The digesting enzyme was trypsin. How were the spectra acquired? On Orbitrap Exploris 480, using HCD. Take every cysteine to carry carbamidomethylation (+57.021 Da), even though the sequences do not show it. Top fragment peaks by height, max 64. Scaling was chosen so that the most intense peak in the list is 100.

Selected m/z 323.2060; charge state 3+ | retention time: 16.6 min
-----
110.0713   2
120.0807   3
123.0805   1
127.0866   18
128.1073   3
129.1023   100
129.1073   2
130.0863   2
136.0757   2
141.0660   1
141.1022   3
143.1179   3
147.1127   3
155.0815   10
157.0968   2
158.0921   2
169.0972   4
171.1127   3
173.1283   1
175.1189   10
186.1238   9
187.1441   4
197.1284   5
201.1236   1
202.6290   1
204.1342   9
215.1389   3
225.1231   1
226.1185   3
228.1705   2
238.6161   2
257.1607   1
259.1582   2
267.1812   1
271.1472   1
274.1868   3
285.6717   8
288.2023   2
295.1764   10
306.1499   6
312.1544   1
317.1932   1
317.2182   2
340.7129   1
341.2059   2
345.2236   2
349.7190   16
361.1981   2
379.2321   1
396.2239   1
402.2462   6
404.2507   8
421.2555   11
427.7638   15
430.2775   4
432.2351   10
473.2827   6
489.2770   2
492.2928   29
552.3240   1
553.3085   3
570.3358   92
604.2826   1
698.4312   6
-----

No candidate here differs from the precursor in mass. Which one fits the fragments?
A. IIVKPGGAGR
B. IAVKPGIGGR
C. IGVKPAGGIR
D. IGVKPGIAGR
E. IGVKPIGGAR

(C)

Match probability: 99%
Annotated peaks: 570.34 is y6 | 349.72 is y7++ | 427.76 is y9++ | 175.12 is y1 | 285.67 is y6++ | 402.25 is y4 | 473.28 is y5 | 698.43 is y7 | 171.11 is b2 | 143.12 is a2 | 226.12 is internal PAG | 553.31 is y6-NH3 | 158.09 is y1-NH3 | 341.21 is y7-NH3++ | 288.20 is y2 | 345.22 is y3 | 396.22 is internal PAGGI